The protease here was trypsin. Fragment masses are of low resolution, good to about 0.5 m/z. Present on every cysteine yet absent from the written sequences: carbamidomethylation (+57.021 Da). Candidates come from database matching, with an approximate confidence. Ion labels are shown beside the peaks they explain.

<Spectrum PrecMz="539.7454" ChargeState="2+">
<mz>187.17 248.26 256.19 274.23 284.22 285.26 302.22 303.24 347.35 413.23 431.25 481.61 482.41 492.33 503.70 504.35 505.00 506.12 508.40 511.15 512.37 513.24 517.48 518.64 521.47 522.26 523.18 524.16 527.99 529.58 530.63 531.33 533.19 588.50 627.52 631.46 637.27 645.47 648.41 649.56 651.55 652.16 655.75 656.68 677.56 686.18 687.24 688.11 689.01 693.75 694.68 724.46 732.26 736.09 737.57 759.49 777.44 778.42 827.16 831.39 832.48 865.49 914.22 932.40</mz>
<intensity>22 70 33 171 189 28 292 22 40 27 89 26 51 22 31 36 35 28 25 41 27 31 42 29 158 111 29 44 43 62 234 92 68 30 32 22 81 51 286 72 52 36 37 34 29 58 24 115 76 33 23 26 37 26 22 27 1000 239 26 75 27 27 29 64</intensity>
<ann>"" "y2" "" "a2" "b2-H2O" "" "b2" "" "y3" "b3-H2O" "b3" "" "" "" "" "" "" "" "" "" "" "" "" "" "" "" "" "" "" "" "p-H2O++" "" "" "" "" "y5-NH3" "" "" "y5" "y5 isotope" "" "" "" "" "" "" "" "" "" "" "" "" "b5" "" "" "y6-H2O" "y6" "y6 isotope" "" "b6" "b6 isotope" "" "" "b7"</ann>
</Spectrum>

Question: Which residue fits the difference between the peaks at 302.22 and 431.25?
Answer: A residue mass of 129.04, that of glutamate (E), matches the observed gap of 129.03.

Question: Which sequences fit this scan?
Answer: DWEDWVTK - firm, 99%

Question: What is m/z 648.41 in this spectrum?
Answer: m/z 648.41, ion y5, the last 5 residues (DWVTK), charge 1+.

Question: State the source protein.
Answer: Arp2/3 complex 34 kDa subunit (A0A8W8M9C6), residues 105 to 112; number of other genes with the same peptide: 4.